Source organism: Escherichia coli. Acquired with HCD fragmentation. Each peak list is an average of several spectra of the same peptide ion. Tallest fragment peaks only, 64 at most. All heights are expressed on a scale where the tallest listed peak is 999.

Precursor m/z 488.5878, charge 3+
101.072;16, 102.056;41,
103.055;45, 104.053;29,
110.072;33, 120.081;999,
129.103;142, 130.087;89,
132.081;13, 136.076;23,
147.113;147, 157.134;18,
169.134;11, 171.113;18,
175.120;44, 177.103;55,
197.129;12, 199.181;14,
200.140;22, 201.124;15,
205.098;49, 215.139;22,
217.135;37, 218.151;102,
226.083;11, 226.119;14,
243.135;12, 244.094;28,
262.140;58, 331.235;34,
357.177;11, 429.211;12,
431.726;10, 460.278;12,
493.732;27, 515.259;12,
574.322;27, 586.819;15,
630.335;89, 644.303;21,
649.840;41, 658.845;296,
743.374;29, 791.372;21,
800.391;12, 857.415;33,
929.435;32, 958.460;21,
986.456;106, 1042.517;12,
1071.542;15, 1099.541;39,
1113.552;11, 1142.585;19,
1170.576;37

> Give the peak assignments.
102.056 imm. E, 120.081 imm. F, 129.103 y1-H2O, 130.087 y1-NH3, 147.113 y1, 177.103 a2, 200.140 y2-H2O, 201.124 y2-NH3, 205.098 b2, 215.139 internal-EL-CO, 218.151 y2, 226.083 internal-NE-H2O, 243.135 internal-EL, 244.094 internal-NE, 331.235 y3, 357.177 internal-NEL, 460.278 y4, 574.322 y5, 586.819 y10++, 630.335 y11++, 649.840 y12-H2O++, 658.845 y12++, 791.372 b7

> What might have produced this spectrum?
FGSVRDEVNELAK - 99%

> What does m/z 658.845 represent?
m/z 658.845 is identified as y12++, representing the last 12 residues (GSVRDEVNELAK), charge 2+.

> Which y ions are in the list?
y1, y2, y3, y4, y5, y10, y11 and y12.

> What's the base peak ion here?
The peak at m/z 120.081 is assigned to imm. F, which represents the immonium ion of phenylalanine.

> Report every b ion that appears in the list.
b2 and b7.